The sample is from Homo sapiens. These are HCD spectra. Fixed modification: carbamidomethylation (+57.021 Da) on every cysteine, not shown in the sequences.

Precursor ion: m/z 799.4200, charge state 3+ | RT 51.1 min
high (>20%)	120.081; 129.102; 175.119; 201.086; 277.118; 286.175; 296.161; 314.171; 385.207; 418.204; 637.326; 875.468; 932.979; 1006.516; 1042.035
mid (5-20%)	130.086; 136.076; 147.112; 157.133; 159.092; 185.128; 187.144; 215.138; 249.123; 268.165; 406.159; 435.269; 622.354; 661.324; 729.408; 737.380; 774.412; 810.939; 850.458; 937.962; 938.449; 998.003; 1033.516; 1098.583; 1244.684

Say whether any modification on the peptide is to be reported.
Yes. The peptide carries the following: acetylation on the N-terminus.

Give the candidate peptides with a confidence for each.
(ac)-GTLAFDEYGRPFLIIKDQDR (fairly high)

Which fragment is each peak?
y1 +R (175.119) | y3 +QD (418.204) | y5 +KD (661.324) | y6 +I (774.412) | y10 (1244.684) | y12++ +GR (729.408) | y13++ +Y (810.939) | y14++ +E (875.468) | y15++ +D (932.979) | y16++ +F (1006.516) | y17++ +A (1042.035) | y18++ +L (1098.583) | b2 +(ac)-GT (201.086) | b3 +L (314.171) | b4 +A (385.207) | y16-NH3++ (998.003) | y17-NH3++ (1033.516) | b3-H2O (296.161) | a3 (286.175) | int. LA-CO (157.133) | int. LA (185.128) | int. TL-CO (187.144) | int. TL (215.138) | F immonium (120.081) | Y immonium (136.076)

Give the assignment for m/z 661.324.
m/z 661.324 corresponds to y5, i.e. the last 5 residues (KDQDR), charge 1+.

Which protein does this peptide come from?
T-complex protein 1 subunit epsilon (CCT5, P48643), residues 5 to 24.

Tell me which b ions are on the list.
b2, b3 and b4.

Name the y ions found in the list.
y1, y3, y5, y6, y10, y12, y13, y14, y15, y16, y17 and y18.